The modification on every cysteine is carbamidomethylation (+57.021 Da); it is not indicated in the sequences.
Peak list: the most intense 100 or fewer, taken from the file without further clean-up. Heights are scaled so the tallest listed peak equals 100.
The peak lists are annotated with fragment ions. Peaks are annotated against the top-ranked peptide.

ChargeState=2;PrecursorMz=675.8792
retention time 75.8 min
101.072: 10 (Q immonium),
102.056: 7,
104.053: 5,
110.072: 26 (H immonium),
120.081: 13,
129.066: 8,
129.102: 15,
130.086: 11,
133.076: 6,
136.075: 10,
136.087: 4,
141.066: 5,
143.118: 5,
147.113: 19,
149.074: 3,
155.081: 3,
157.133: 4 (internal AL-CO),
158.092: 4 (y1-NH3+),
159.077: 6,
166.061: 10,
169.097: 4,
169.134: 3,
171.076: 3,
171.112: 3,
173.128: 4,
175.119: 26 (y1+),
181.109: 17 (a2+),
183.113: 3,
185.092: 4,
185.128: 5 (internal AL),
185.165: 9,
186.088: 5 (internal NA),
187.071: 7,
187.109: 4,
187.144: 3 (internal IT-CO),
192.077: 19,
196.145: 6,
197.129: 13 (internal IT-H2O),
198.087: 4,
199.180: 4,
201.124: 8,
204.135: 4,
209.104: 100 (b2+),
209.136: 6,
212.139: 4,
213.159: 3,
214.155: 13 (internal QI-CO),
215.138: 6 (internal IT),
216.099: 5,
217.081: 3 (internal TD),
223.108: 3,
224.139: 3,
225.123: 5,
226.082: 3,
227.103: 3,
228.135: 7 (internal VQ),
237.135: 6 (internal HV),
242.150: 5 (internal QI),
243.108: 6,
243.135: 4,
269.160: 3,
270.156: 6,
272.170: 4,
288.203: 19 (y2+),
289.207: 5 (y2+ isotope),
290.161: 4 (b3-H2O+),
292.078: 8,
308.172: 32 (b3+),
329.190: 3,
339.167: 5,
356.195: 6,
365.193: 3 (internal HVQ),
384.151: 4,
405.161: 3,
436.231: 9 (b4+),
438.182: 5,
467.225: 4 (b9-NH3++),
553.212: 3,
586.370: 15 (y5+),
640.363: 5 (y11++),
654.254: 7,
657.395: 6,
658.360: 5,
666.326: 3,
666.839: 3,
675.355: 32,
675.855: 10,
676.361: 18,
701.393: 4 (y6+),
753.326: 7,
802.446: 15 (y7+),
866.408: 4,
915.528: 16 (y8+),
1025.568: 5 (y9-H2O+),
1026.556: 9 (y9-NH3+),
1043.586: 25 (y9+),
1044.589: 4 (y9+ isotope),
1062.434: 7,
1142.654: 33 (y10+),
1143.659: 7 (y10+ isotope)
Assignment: AHVQITDNALLR
Confidence: 99%
Chemical formula: C58H99N19O18 | Monoisotopic mass: 1349.7415 Da | Error: +1.7 ppm | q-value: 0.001 | Species: Caenorhabditis elegans | Residues whose order the peaks leave open: N8-L10

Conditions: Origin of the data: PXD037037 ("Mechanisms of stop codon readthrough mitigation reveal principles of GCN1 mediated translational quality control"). The study covers Caenorhabditis elegans and Homo sapiens. Protease used: trypsin. Acquisition details: instrument Q Exactive HF, fragmentation HCD.